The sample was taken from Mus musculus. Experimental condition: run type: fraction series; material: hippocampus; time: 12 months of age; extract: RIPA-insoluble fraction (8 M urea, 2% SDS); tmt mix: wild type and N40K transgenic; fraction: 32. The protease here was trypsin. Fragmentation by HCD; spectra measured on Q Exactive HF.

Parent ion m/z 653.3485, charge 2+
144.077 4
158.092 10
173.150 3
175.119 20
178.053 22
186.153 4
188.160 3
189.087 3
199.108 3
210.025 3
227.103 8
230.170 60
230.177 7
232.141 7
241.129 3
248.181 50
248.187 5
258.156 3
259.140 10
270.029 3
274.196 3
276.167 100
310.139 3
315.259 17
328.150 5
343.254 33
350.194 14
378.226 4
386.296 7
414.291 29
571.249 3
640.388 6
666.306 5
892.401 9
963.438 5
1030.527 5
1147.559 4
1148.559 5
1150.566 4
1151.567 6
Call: (tmt)-LAPETSSDTR
How sure: high
Mods: a TMT 6/10/11-plex tag on the N-terminus | Calculated monoisotopic mass: 1304.6775 Da | Backbone bonds with an ion: 5 of 9 | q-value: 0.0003 | Organism: Mus musculus | Observed mass: 1304.682 Da | Order not shown by the fragments: P3-E4, T5-D8
Fragment ions: 158.092 is y1-17, 175.119 is y1, 189.087 is int. TS, 199.108 is int. PE-28, 227.103 is int. PE, 230.170 is intact tag, 258.156 is y2-18, 259.140 is y2-17, 276.167 is y2, 310.139 is int. PET-18, 315.259 is a1, 328.150 is int. PET, 343.254 is b1, 386.296 is a2, 414.291 is b2, 640.388 is b4, 666.306 is y6, 892.401 is y8, 963.438 is y9, 1030.527 is b8